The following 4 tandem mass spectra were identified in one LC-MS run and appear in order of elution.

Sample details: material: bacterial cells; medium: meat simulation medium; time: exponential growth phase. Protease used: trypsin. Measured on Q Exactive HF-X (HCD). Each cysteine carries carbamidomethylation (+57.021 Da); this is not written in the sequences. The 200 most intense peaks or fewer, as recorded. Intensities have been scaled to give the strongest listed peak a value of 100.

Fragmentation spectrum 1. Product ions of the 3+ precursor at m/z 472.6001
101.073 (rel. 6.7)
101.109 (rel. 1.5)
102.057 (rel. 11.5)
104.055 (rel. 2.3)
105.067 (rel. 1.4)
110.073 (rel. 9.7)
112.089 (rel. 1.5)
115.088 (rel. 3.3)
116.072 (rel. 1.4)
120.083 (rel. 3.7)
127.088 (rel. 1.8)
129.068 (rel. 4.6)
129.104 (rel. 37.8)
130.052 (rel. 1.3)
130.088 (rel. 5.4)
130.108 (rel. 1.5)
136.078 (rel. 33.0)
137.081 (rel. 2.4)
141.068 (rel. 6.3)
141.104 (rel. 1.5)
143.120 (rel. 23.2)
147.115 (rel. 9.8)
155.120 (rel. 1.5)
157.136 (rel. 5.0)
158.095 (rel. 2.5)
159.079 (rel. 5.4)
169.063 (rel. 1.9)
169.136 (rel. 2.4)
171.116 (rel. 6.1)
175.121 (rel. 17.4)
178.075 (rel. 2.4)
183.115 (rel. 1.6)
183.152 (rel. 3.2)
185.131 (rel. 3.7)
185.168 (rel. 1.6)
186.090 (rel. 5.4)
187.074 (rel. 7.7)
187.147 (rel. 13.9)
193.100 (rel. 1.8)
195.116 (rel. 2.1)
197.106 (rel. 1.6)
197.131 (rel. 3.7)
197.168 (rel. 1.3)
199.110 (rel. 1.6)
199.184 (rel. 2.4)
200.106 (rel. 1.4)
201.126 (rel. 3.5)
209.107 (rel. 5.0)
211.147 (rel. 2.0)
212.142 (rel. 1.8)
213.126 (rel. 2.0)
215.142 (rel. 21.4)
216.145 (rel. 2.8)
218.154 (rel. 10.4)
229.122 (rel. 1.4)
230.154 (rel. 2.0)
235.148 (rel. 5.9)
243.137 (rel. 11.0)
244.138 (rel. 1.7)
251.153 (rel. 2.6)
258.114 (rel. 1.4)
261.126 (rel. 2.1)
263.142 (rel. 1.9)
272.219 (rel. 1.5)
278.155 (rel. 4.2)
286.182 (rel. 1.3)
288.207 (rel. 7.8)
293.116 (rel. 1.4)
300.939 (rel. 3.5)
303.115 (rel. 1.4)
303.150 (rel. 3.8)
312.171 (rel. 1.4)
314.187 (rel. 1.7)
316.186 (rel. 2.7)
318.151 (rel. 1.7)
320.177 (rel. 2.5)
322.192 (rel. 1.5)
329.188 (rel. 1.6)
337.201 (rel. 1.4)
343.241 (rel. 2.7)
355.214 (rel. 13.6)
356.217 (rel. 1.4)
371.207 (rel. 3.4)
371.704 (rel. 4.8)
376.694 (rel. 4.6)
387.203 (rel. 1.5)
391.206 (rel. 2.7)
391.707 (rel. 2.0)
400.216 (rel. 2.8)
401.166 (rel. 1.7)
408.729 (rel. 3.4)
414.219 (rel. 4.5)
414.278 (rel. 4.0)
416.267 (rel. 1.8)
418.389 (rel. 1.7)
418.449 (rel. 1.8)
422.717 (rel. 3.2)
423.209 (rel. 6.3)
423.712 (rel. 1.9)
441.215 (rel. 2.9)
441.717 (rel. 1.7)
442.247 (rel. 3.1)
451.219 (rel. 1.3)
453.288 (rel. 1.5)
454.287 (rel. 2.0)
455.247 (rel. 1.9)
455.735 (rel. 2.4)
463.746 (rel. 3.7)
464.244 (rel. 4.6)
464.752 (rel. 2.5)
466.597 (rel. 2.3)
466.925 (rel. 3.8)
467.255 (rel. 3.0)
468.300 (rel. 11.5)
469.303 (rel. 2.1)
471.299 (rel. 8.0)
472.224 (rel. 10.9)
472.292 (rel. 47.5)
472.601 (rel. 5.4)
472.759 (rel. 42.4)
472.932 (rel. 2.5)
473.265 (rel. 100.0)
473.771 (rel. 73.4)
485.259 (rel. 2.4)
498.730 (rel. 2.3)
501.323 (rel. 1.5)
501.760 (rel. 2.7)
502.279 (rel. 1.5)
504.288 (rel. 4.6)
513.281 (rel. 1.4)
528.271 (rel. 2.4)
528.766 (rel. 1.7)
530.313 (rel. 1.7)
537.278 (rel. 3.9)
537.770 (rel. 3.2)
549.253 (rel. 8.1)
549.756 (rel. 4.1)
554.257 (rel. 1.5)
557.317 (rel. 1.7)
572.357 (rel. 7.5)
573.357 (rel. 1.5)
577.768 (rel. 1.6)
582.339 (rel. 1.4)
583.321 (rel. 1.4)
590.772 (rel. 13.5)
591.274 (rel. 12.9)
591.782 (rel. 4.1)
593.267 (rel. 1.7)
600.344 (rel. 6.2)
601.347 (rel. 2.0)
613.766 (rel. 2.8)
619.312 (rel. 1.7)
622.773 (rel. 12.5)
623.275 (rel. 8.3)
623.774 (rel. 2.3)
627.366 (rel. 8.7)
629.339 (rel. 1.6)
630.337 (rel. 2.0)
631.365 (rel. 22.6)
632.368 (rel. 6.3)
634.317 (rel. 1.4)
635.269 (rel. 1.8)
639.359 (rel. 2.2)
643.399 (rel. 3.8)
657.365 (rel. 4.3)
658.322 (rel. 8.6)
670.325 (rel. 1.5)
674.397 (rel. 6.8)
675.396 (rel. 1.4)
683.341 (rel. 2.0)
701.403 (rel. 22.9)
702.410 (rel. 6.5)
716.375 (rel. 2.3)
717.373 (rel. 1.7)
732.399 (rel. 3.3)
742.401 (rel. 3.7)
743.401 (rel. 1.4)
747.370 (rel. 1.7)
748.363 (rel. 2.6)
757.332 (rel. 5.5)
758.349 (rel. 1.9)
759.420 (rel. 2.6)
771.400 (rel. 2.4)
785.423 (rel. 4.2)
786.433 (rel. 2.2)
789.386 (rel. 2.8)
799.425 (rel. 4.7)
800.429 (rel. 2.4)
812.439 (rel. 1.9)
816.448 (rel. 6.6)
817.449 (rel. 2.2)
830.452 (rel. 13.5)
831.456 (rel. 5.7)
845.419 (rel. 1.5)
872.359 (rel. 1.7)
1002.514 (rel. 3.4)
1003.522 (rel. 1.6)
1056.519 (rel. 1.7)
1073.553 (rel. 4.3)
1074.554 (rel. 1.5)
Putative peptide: KTLAGEGQYLHAK
How sure: very high
Peak annotations: 101.073 imm(Q), 101.109 a1, 102.057 imm(E), 110.073 imm(H), 129.104 y1-H2O, 130.088 y1-NH3, 130.108 y1-H2O isotope, 136.078 imm(Y), 137.081 imm(Y) isotope, 147.115 y1, 201.126 y2-NH3, 212.142 b2-H2O, 213.126 b2-NH3, 218.154 y2, 230.154 b2, 258.114 int(AGE), 286.182 int(TLA), 316.186 y5^2, 320.177 b7-H2O^2, 322.192 int(LHA), 329.188 b7^2, 337.201 y3-H2O, 343.241 b3, 355.214 y3, 356.217 y3 isotope, 371.704 y6-NH3^2, 400.216 y7-NH3^2, 408.729 y7^2, 414.219 int(YLH), 414.278 b4, 453.288 b5-H2O, 464.244 y8-H2O^2, 466.597 parent-H2O^3, 466.925 parent-NH3^3, 467.255 parent-NH3^3 isotope, 468.300 y4, 469.303 y4 isotope, 472.601 parent^3, 472.932 parent^3 isotope, 485.259 int(YLHA), 501.760 y9^2, 528.271 y10-H2O^2, 528.766 y10-NH3^2, 537.278 y10^2, 583.321 b6-NH3, 600.344 b6, 601.347 b6 isotope, 631.365 y5, 632.368 y5 isotope, 639.359 b7-H2O, 657.365 b7, 742.401 y6-NH3, 743.401 y6-NH3 isotope, 759.420 y6, 785.423 b8, 786.433 b8 isotope, 799.425 y7-NH3, 800.429 y7-NH3 isotope, 816.448 y7, 817.449 y7 isotope, 1002.514 y9, 1003.522 y9 isotope, 1056.519 y10-NH3, 1073.553 y10, 1074.554 y10 isotope

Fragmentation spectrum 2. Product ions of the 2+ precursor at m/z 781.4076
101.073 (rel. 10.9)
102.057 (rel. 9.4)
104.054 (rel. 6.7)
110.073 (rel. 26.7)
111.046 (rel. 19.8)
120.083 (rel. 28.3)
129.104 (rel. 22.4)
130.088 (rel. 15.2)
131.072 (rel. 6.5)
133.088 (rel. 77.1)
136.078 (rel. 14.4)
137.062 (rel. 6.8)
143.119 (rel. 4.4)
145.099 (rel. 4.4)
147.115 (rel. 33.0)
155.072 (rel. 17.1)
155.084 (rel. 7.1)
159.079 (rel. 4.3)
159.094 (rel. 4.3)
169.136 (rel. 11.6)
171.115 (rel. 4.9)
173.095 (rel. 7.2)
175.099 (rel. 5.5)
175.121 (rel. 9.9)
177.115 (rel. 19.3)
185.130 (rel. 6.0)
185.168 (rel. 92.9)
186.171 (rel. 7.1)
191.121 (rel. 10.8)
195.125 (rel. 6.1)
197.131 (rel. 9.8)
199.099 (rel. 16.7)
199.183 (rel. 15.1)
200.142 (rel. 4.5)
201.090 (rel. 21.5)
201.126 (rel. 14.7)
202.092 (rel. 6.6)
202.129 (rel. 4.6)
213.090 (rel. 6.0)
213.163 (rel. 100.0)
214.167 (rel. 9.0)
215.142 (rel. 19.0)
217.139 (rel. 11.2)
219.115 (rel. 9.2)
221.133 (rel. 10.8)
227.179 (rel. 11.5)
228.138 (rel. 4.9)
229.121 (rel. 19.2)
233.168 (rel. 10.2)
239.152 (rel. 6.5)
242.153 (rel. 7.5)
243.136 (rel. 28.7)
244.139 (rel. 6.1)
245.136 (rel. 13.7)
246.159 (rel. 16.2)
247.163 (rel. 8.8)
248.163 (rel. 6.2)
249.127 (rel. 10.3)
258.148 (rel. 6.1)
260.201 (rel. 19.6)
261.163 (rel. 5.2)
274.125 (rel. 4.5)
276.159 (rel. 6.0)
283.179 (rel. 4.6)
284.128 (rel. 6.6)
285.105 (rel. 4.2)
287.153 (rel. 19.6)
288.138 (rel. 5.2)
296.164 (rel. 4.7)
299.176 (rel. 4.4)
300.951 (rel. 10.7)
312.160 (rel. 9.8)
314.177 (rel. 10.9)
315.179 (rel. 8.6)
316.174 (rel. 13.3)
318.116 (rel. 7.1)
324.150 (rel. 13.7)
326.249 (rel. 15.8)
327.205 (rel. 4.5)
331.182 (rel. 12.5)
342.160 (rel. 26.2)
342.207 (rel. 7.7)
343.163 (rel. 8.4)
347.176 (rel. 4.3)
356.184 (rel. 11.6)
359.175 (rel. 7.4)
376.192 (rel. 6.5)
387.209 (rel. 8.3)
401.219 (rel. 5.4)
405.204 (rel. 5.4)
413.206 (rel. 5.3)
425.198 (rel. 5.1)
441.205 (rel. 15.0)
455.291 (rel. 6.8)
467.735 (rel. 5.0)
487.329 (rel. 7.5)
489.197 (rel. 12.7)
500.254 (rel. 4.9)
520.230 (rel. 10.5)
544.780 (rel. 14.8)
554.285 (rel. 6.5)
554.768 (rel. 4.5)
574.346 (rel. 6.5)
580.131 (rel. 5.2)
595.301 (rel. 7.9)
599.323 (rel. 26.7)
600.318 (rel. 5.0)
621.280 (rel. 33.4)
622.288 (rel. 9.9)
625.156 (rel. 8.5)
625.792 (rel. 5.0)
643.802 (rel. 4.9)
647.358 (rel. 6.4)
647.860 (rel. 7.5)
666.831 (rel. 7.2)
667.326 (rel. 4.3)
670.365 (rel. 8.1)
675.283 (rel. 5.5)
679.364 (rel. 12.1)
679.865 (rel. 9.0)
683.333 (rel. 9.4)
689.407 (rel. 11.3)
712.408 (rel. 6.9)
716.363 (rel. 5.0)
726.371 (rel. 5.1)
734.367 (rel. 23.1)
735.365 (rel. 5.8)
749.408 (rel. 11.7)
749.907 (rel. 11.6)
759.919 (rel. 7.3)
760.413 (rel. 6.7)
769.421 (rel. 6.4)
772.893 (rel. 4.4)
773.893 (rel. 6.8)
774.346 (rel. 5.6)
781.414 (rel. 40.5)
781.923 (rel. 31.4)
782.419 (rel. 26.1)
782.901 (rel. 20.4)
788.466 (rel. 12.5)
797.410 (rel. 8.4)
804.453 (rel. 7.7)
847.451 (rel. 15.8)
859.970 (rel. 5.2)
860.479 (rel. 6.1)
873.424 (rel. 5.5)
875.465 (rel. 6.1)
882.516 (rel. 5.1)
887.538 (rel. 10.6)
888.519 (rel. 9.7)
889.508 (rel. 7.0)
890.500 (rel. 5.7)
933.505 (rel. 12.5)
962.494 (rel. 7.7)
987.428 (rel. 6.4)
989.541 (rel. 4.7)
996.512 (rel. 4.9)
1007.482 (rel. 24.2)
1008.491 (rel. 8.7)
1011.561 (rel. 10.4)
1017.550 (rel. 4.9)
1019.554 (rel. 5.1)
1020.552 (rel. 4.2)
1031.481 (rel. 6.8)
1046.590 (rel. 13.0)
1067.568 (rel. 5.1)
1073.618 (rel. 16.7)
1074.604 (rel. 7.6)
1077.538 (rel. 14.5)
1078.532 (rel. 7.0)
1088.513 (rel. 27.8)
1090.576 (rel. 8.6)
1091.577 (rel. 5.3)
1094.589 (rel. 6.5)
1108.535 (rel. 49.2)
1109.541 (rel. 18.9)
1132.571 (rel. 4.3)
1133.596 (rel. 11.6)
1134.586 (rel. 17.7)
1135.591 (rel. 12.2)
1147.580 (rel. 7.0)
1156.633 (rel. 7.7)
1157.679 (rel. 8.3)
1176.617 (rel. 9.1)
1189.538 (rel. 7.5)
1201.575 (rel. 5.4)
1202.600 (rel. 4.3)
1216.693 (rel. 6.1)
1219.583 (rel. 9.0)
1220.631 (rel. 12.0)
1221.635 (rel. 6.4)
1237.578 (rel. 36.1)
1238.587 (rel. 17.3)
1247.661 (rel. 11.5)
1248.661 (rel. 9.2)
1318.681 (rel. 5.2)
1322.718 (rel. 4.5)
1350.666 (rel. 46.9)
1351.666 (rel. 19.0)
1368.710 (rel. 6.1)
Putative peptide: GFHM[Oxidation]WVVSDNLLK
How sure: high
Peak annotations: 104.054 imm(M), 110.073 imm(H), 120.083 imm(F), 129.104 y1-H2O, 130.088 y1-NH3, 147.115 y1, 159.094 imm(W), 260.201 y2, 324.150 b3-H2O, 342.160 b3, 343.163 b3 isotope, 425.198 b4-CH4SO, 487.329 y4, 489.197 b4, 647.358 y11-CH4SO^2, 647.860 y11-CH4SO^2 isotope, 675.283 b5, 679.364 y11^2, 679.865 y11^2 isotope, 749.408 parent-CH4SO^2, 749.907 parent-CH4SO^2 isotope, 772.893 parent-NH3^2, 774.346 b6, 788.466 y7, 873.424 b7, 887.538 y8, 1073.618 y9, 1189.538 b10

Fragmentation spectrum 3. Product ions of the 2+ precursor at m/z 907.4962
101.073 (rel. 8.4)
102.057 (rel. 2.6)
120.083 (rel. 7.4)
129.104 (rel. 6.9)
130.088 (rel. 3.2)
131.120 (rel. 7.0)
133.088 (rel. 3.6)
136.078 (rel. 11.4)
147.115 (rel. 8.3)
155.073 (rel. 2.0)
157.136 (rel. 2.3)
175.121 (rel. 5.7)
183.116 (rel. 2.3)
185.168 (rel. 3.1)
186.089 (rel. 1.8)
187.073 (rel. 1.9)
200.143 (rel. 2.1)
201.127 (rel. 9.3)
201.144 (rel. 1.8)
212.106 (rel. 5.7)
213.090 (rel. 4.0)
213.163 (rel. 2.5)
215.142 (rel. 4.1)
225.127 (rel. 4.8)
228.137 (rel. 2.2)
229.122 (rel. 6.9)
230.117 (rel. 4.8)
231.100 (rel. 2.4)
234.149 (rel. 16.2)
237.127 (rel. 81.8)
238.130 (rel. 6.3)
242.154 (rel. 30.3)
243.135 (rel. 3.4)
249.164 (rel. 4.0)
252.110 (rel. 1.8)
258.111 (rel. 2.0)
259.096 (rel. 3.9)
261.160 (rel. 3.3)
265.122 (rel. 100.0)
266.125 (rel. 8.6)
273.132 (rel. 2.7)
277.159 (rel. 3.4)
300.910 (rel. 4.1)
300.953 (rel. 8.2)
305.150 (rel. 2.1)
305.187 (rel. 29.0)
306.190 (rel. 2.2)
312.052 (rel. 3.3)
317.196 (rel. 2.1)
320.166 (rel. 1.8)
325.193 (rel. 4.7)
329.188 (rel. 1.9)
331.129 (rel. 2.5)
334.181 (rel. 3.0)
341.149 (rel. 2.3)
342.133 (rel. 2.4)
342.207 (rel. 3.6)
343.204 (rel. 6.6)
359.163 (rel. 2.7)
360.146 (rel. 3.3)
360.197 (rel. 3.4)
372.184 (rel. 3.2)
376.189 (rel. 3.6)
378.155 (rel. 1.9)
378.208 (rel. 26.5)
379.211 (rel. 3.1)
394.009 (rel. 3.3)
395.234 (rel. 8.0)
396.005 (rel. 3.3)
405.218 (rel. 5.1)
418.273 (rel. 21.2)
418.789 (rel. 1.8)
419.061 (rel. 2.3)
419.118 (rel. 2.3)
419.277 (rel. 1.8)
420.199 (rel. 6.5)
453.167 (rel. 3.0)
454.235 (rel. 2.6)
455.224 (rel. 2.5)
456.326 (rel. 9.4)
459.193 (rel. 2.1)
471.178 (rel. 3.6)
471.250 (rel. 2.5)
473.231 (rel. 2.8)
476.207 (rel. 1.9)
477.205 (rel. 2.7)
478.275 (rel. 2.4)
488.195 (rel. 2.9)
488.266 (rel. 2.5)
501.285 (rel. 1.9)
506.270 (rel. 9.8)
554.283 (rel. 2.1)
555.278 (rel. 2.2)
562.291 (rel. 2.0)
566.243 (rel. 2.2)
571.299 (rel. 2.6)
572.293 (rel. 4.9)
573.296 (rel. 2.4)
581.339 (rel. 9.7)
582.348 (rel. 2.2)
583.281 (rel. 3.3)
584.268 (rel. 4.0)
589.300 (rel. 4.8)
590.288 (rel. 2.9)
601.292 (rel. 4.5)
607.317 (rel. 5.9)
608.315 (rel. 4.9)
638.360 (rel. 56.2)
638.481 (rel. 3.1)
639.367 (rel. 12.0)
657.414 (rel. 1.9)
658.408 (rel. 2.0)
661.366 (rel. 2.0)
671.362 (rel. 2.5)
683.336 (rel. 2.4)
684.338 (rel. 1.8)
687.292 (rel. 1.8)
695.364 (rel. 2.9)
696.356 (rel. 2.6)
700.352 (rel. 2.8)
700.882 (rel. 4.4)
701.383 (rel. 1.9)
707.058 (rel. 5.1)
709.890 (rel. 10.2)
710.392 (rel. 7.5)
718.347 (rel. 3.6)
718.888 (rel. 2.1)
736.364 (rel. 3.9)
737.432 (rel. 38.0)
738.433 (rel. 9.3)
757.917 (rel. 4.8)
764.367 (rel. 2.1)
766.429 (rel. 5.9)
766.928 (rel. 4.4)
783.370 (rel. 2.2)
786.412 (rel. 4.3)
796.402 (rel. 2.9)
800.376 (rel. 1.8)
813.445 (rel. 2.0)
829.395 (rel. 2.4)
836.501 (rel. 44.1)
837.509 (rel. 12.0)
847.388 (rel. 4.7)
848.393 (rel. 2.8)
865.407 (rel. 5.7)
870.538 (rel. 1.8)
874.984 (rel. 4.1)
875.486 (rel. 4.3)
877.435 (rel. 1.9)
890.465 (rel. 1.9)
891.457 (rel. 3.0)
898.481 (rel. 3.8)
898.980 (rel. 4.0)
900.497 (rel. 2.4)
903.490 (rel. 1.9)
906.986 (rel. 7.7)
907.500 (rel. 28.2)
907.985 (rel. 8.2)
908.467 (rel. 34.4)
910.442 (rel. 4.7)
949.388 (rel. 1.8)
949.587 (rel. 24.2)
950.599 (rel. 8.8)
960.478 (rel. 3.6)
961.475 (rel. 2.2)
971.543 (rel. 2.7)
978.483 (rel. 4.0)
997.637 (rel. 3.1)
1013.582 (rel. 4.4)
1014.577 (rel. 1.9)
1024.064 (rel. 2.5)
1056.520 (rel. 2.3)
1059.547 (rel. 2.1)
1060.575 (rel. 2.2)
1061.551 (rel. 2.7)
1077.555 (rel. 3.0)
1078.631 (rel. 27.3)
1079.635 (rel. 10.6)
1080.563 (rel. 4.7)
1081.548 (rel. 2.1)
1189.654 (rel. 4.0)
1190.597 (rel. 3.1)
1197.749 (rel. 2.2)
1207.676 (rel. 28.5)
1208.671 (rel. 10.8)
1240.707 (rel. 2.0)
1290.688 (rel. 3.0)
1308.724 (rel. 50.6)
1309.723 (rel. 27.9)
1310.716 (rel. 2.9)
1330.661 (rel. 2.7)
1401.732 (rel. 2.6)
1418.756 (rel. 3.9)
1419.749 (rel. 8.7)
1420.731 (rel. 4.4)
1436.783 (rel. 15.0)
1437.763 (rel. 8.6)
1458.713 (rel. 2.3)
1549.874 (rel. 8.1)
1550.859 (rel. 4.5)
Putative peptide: TYLQTEEIVVGYIASK
How sure: very high
Peak annotations: 101.073 imm(Q), 102.057 imm(E), 129.104 y1-H2O, 130.088 y1-NH3, 136.078 imm(Y), 147.115 y1, 185.168 int(IV-CO), 212.106 int(QT-H2O), 213.090 int(TE-H2O), 213.163 int(IV), 230.117 int(QT), 231.100 int(TE), 234.149 y2, 237.127 a2, 238.130 a2 isotope, 242.154 int(LQ), 249.164 int(YL-CO), 259.096 int(EE), 265.122 b2, 266.125 b2 isotope, 277.159 int(YL), 305.187 y3, 306.190 y3 isotope, 320.166 int(VGY), 325.193 int(LQT-H2O), 334.181 int(GYI), 341.149 int(QTE-H2O), 342.133 int(TEE-H2O), 342.207 int(EIV), 343.204 int(LQT), 359.163 int(QTE), 360.146 int(TEE), 360.197 b3-H2O, 372.184 int(EEI), 378.208 b3, 379.211 b3 isotope, 405.218 int(YLQ), 418.273 y4, 471.250 int(EEIV), 473.231 int(TEEI), 478.275 a4, 506.270 b4, 581.339 y5, 590.288 b5-NH3, 607.317 b5, 638.360 y6, 639.367 y6 isotope, 709.890 y13-H2O^2, 710.392 y13-H2O^2 isotope, 718.347 b6-H2O, 736.364 b6, 737.432 y7, 738.433 y7 isotope, 766.429 y14-H2O^2, 766.928 y14-H2O^2 isotope, 836.501 y8, 837.509 y8 isotope, 865.407 b7, 907.500 parent^2, 949.587 y9, 950.599 y9 isotope, 960.478 b8-H2O, 961.475 b8-H2O isotope, 1059.547 b9-H2O, 1077.555 b9, 1078.631 y10, 1079.635 y10 isotope, 1207.676 y11, 1208.671 y11 isotope, 1308.724 y12, 1309.723 y12 isotope, 1310.716 y12 2nd isotope, 1419.749 y13-NH3, 1436.783 y13, 1549.874 y14

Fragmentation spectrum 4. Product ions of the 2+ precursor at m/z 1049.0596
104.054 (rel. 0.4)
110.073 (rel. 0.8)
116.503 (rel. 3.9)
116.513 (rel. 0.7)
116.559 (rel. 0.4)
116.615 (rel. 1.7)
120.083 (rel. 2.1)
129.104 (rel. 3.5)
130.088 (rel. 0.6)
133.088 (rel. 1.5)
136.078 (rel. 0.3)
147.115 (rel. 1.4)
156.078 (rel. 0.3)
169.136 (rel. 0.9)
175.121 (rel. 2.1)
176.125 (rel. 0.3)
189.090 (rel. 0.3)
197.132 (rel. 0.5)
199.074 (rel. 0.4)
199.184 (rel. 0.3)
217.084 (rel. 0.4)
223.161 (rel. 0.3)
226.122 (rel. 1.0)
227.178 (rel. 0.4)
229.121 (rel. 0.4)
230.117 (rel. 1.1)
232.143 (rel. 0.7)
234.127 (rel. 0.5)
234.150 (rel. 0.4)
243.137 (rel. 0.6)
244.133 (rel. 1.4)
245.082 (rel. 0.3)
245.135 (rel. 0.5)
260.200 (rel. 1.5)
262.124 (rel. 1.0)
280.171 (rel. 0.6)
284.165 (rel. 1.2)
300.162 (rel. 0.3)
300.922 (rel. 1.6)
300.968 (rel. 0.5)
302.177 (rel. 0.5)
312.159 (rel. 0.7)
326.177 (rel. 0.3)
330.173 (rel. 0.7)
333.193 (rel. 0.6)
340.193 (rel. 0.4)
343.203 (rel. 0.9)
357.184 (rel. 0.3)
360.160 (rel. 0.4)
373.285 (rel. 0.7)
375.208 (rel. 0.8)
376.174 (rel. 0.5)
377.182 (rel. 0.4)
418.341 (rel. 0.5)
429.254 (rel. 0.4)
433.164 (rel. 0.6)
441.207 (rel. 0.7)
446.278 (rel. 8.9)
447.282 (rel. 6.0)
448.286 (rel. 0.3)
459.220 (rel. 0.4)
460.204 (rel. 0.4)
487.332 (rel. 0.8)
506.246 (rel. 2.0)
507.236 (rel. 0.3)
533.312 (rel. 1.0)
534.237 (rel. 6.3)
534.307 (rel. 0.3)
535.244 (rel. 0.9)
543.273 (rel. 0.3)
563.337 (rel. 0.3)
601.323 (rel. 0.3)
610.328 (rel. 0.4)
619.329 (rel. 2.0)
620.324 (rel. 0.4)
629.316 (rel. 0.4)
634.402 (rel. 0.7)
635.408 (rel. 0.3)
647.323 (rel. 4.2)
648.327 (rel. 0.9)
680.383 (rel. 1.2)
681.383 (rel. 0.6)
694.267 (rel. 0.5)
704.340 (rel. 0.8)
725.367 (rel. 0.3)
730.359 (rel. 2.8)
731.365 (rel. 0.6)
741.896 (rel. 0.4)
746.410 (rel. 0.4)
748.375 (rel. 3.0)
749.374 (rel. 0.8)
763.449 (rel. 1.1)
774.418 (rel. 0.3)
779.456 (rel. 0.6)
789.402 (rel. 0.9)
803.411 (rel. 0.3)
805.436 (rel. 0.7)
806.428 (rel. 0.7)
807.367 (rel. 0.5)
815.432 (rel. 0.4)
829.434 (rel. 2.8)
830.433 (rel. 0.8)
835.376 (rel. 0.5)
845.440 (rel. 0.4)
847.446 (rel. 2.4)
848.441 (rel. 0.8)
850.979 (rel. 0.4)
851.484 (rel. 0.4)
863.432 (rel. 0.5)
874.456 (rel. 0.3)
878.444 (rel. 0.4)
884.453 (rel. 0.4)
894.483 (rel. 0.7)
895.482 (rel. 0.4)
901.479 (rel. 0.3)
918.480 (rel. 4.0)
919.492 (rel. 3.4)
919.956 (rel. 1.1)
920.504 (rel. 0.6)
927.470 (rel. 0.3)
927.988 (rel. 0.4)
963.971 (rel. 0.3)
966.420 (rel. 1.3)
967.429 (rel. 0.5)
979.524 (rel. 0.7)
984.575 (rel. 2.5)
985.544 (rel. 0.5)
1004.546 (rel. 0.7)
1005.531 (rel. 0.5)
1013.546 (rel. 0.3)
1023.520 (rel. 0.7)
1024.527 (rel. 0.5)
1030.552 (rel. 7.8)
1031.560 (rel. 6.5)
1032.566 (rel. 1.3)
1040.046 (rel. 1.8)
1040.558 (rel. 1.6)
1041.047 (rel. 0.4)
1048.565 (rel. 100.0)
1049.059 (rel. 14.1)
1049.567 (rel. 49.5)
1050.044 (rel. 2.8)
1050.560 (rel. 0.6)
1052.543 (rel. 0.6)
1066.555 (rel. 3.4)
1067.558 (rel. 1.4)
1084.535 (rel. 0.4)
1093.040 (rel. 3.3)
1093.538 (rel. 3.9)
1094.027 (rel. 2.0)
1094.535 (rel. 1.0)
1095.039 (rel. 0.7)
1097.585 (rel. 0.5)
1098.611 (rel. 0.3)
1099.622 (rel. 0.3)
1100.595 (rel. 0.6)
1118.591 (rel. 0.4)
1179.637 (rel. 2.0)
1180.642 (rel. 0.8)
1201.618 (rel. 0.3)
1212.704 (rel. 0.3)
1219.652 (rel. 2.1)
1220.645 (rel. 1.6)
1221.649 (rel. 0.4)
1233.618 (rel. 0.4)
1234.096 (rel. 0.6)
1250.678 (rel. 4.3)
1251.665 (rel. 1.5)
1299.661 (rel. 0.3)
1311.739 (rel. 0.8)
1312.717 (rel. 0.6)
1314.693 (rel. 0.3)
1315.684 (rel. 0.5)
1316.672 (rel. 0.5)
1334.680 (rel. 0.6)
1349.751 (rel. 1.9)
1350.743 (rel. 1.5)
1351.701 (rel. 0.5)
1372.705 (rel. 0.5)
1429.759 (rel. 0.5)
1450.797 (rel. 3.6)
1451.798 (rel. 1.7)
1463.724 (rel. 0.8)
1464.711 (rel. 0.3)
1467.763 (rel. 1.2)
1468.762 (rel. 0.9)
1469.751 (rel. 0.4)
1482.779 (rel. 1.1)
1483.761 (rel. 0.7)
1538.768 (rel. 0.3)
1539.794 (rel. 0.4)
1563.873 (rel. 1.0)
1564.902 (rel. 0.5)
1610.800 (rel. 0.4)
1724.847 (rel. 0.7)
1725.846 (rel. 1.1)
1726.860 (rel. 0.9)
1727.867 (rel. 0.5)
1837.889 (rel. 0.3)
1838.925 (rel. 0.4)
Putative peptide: [Gln->pyro-Glu]-QLGDHLTVAISTDEFNLIK
How sure: very high
Peak annotations: 110.073 imm(H), 120.083 imm(F), 129.104 y1-H2O, 130.088 y1-NH3, 147.115 y1, 189.090 int(ST), 197.132 a2, 199.074 int(TD-H2O), 199.184 int(LI-CO), 217.084 int(TD), 227.178 int(LI), 234.127 int(FN-CO), 245.082 int(DE), 260.200 y2, 262.124 int(FN), 284.165 int(IST-H2O), 302.177 int(IST), 373.285 y3, 375.208 int(FNL), 433.164 int(STDE), 487.332 y4, 506.246 a5, 534.237 b5, 535.244 b5 isotope, 601.323 b12-H2O^2, 610.328 b12^2, 619.329 a6, 629.316 b6-H2O, 634.402 y5, 635.408 y5 isotope, 647.323 b6, 648.327 b6 isotope, 730.359 b7-H2O, 731.365 b7-H2O isotope, 746.410 y6-NH3, 748.375 b7, 749.374 b7 isotope, 763.449 y6, 829.434 b8-H2O, 830.433 b8-H2O isotope, 847.446 b8, 850.979 y15^2, 851.484 y15^2 isotope, 918.480 b9, 919.492 b9 isotope, 927.988 y17-H2O^2, 979.524 y8, 1013.546 b10-H2O, 1040.046 parent-H2O^2, 1049.059 parent^2, 1066.555 y9, 1067.558 y9 isotope, 1100.595 b11-H2O, 1118.591 b11, 1179.637 y10, 1180.642 y10 isotope, 1219.652 b12, 1220.645 b12 isotope, 1221.649 b12 2nd isotope, 1250.678 y11, 1334.680 b13, 1349.751 y12, 1350.743 y12 isotope, 1450.797 y13, 1451.798 y13 isotope, 1463.724 b14, 1563.873 y14, 1610.800 b15, 1724.847 b16, 1725.846 b16 isotope, 1726.860 b16 2nd isotope, 1727.867 b16 3rd isotope